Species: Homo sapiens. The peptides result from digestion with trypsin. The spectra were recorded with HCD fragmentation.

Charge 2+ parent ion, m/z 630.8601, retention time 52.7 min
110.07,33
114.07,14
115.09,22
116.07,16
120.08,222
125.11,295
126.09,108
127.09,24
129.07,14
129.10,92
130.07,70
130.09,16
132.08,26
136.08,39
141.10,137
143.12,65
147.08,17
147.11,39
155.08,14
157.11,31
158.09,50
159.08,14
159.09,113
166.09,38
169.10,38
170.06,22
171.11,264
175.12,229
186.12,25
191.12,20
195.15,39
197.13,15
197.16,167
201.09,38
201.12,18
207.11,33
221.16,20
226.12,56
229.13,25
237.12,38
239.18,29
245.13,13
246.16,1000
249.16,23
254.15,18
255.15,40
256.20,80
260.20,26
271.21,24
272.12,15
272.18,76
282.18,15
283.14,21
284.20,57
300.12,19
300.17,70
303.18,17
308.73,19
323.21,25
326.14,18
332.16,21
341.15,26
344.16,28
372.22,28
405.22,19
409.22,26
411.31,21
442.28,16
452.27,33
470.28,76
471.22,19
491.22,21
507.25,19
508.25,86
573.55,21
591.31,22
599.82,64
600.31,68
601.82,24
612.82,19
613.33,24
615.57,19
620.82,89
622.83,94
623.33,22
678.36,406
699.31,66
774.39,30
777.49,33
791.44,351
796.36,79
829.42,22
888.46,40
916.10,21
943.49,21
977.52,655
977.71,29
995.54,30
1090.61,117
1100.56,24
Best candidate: (ac)-KIWLGLFDAR
Estimated probability: 0.99
Calculated mass: 1259.7026 Da; Precursor mass error: +2.4 ppm; Matched intensity: 58%; Cleavages seen: 7 of 9; Measured neutral mass: 1259.706 Da; Order not fixed by the main ion series: G5-L6, F7-D8
Peak identities:
| m/z | ion |
|---|---|
| 246.16 | y2 |
| 977.52 | y8 |
| 678.36 | y6 |
| 791.44 | y7 |
| 171.11 | b1 |
| 175.12 | y1 |
| 120.08 | imm(F) |
| 1090.61 | y9 |
| 159.09 | imm(W) |
| 508.25 | y4 |
| 256.20 | a2 |
| 470.28 | b3 |
| 272.18 | int(IW-CO) |
| 300.17 | int(IW) |
| 143.12 | a1 |
| 284.20 | b2 |
| 158.09 | y1-NH3 |
| 452.27 | b3-H2O |
| 157.11 | y1-H2O |
| 344.16 | y3-NH3 |
| 229.13 | y2-NH3 |
| 491.22 | y4-NH3 |
| 442.28 | a3 |